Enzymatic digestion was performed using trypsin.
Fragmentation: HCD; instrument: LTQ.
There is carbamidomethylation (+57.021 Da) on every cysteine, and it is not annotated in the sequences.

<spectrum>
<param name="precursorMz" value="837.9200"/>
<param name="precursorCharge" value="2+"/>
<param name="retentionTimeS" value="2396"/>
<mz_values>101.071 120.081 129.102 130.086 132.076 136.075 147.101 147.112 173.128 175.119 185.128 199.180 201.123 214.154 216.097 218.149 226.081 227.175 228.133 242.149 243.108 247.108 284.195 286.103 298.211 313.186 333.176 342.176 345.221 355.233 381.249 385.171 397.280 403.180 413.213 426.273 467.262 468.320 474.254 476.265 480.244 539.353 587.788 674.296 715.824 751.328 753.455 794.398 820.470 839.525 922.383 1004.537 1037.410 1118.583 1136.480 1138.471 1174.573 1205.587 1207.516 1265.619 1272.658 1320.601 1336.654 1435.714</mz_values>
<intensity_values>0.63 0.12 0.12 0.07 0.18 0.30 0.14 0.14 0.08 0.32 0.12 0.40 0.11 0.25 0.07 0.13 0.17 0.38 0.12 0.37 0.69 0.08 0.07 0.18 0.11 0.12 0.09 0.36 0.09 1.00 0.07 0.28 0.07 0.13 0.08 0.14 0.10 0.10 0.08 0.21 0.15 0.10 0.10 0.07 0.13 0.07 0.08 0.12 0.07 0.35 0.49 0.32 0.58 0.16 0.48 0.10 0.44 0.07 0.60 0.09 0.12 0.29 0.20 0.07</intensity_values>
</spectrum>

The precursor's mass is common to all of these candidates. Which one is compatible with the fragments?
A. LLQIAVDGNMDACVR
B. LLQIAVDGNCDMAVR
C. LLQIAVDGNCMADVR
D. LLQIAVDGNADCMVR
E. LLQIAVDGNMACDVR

LLQIAVDGNCDMAVR (B).

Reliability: 99%
Annotation: 355.233 = b(3) | 101.071 = immonium Q | 1207.516 = y(11) | 1037.410 = y(9) | 922.383 = y(8) | 1136.480 = y(10) | 199.180 = a(2) | 227.175 = b(2) | 175.119 = y(1) | 1320.601 = y(12) | 476.265 = y(4) | 426.273 = int(LQIA) | 715.824 = y(13)-H2O++ | 313.186 = int(QIA) | 539.353 = b(5) | 468.320 = b(4) | 345.221 = y(3) | 753.455 = b(7) | 284.195 = int(IAV) | 751.328 = y(6)